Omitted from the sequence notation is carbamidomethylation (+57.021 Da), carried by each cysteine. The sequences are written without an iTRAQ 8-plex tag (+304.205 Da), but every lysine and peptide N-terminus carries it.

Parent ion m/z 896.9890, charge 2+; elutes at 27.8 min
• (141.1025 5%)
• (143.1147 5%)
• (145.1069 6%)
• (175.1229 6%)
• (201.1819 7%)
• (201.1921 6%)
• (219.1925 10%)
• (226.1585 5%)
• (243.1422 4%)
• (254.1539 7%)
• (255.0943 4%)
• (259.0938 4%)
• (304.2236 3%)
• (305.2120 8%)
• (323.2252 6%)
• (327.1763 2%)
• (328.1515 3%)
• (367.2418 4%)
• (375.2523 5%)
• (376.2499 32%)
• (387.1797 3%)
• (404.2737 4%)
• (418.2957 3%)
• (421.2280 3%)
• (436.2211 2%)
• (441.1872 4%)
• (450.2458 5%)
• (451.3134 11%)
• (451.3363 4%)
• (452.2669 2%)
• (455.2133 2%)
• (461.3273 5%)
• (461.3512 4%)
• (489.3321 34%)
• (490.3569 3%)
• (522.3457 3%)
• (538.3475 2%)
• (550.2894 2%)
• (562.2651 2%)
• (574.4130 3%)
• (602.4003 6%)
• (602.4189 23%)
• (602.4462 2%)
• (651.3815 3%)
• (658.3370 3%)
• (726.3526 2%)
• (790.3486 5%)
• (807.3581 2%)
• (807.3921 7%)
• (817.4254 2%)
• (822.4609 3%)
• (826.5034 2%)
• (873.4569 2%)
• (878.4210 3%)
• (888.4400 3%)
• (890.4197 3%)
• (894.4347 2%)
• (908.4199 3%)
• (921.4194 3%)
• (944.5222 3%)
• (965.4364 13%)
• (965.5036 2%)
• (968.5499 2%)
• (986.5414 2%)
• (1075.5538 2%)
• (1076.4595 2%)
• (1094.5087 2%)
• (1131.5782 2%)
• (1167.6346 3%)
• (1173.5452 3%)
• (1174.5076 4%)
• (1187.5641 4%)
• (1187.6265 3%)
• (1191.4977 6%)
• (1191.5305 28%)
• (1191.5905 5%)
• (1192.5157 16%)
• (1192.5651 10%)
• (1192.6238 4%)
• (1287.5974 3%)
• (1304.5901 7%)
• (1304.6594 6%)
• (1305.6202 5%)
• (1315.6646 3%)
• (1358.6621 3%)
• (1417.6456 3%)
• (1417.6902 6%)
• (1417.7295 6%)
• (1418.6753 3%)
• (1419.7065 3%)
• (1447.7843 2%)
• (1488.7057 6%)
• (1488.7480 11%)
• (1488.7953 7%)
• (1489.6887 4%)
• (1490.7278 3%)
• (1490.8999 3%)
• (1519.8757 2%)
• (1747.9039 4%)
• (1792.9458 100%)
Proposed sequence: ALLPEGTPMEFQR
Certainty: very high, 99%
Precursor mass error: +7.7 ppm; Intensity explained: 45%; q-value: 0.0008; Observed mass: 1791.963 Da
Matched peaks:
| m/z | ion |
|---|---|
| 305.2120 | intact tag |
| 376.2499 | b1 |
| 450.2458 | y3 |
| 489.3321 | b2 |
| 562.2651 | y4-NH3 |
| 574.4130 | a3 |
| 602.4189 | b3 |
| 790.3486 | y6-NH3 |
| 807.3921 | y6 |
| 890.4197 | y7-H2O |
| 908.4199 | y7 |
| 965.4364 | y8 |
| 1094.5087 | y9 |
| 1173.5452 | y10-H2O |
| 1174.5076 | y10-NH3 |
| 1191.5305 | y10 |
| 1287.5974 | y11-NH3 |
| 1417.7295 | y12 |
| 1792.9458 | parent |

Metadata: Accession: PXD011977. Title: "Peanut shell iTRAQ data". Origin (species): Arachis hypogaea. The sample: run type: fraction series; material: shell; extract: high-pH reversed-phase peptide fraction; itraq channels: mixed treatment conditions. Cleaved with trypsin. Run on TripleTOF 5600.